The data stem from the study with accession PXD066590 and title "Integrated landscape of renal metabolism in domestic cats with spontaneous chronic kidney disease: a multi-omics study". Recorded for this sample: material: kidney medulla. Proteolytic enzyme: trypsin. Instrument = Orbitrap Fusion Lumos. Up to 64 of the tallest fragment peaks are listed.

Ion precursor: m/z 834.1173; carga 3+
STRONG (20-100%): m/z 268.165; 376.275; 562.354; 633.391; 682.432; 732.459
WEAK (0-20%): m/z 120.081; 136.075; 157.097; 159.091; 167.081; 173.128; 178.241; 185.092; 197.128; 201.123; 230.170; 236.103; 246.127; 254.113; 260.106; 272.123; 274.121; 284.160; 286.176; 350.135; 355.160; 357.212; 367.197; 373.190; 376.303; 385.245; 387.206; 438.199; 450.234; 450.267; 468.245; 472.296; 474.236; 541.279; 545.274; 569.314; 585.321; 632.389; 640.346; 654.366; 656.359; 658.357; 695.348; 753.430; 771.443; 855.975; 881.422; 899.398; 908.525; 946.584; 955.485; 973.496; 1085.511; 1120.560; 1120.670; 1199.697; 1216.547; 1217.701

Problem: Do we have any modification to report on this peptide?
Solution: Yes, it is modified: carbamidomethylation on C5 and a TMT 6/10/11-plex tag on K20.

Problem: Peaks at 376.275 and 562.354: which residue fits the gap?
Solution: Observed difference: 186.079. Matching residue: tryptophan (W). Residue mass: 186.079.

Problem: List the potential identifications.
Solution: ATLVC[+57.0215]LISDFYPSSLTVAWK[+229.1629]
ID confidence: confident

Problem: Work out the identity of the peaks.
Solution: y3 (633.391) | y2 (562.354) | y1 (376.275) | y4 (732.459) | b3-H2O (268.165) | y9 (1217.701) | intact tag (230.170) | imm. Y (136.075) | internal PSS-H2O (254.113) | imm. F (120.081) | internal IS-CO (173.128) | b6 (658.357) | b6-H2O (640.346) | internal LVC[+57.0215] (373.190) | b4 (385.245) | b3 (286.176) | internal C[+57.0215]L (274.121) | y6 (946.584) | imm. W (159.091) | internal SDF (350.135) | internal IS (201.123) | internal C[+57.0215]LI (387.206) | internal PS (185.092) | b10 (1120.560) | b7 (771.443) | b9 (973.496) | internal VC[+57.0215] (260.106) | b7-H2O (753.430) | b5 (545.274) | internal C[+57.0215]L-CO (246.127) | b9-H2O (955.485) | internal PS-H2O (167.081) | y9-H2O (1199.697) | internal PSS (272.123) | internal PS-CO (157.097) | internal TLVC[+57.0215] (474.236) | internal PSSLTV (585.321)

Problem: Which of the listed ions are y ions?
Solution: y1, y2, y3, y4, y6 and y9.

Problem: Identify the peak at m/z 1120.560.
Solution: The peak at m/z 1120.560 is the ion b10, which here means the first 10 residues (ATLVCLISDF), charge 1+.

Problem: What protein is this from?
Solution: Ig lambda variable (A0A291NH94), residues 148 to 167 (other genes whose proteins hold it: 2).